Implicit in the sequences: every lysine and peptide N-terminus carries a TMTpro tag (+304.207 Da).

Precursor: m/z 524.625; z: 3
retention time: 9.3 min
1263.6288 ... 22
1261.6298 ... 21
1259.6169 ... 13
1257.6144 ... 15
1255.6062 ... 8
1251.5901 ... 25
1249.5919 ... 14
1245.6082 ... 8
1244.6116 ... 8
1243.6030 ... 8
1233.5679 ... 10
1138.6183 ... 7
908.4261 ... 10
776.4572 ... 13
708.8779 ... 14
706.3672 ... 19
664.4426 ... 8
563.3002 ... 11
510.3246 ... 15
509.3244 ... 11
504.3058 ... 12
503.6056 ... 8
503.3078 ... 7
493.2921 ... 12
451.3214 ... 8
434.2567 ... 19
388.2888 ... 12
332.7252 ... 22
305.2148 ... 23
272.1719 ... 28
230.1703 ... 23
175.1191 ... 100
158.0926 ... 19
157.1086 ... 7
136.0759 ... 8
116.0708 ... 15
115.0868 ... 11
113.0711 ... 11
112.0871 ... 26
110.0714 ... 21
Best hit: EGTGGSN[+0.9840]GKR (40%)
Annotated peaks: 175.1191 is y1; 112.0871 is immonium R-NH3; 305.2148 is intact tag; 332.7252 is y3²⁺; 434.2567 is b1; 706.3672 is b5; 158.0926 is y1-NH3; 908.4261 is b7; 664.4426 is y3; 157.1086 is y1-H2O; 1138.6183 is y9

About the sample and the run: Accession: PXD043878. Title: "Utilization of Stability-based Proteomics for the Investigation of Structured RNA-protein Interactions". Organism of origin: Homo sapiens. The sample: strain: LNCaP; material: nuclear lysate. The sample was digested using trypsin. The instrument in this experiment was Orbitrap Exploris 480; ions were fragmented by HCD.